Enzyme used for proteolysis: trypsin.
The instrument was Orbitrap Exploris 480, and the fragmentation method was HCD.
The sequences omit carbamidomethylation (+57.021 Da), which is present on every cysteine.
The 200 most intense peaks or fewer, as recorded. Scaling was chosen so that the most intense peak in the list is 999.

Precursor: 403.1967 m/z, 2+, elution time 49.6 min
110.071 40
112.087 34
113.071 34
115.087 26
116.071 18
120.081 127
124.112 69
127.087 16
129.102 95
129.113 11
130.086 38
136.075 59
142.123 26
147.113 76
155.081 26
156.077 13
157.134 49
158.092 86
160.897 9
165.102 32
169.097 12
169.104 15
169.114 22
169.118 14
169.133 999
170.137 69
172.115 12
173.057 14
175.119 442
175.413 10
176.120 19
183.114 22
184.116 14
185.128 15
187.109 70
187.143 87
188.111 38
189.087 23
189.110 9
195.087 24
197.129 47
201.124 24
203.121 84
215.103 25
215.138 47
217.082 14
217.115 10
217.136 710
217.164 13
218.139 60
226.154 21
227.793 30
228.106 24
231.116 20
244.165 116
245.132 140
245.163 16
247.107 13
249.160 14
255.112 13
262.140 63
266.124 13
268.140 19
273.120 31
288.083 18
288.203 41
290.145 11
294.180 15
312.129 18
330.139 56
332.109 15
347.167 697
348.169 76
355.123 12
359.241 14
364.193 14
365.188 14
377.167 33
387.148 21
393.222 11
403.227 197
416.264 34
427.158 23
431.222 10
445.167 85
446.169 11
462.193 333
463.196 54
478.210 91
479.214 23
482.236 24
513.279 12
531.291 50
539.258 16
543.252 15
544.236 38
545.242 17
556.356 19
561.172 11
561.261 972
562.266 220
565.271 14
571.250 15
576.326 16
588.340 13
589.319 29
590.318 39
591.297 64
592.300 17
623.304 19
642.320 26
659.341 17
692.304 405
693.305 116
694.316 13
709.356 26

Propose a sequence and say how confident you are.
1. LMVDGDR [0.99]

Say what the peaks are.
{"112.087": "R-NH3 immonium", "129.113": "R immonium", "158.092": "y1-NH3", "173.057": "int DG", "175.119": "y1", "176.120": "y1 13C", "187.109": "int VD-CO", "203.121": "int MV-CO", "215.103": "int VD", "217.136": "a2", "218.139": "a2 13C", "231.116": "int MV", "245.132": "b2", "273.120": "y2-NH3", "288.083": "int DGD", "290.145": "y2", "330.139": "y3-NH3", "347.167": "y3", "348.169": "y3 13C", "387.148": "int VDGD", "445.167": "y4-NH3", "446.169": "y4-NH3 13C", "462.193": "y4", "463.196": "y4 13C", "543.252": "y5-H2O", "544.236": "y5-NH3", "545.242": "y5-NH3 13C", "561.261": "y5", "562.266": "y5 13C", "692.304": "y6", "693.305": "y6 13C"}

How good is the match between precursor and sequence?
The calculated m/z is 403.1973, so the error is -1.4 ppm.

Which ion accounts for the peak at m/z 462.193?
m/z 462.193 is labelled y4, which refers to the last 4 residues (DGDR), charge 1+.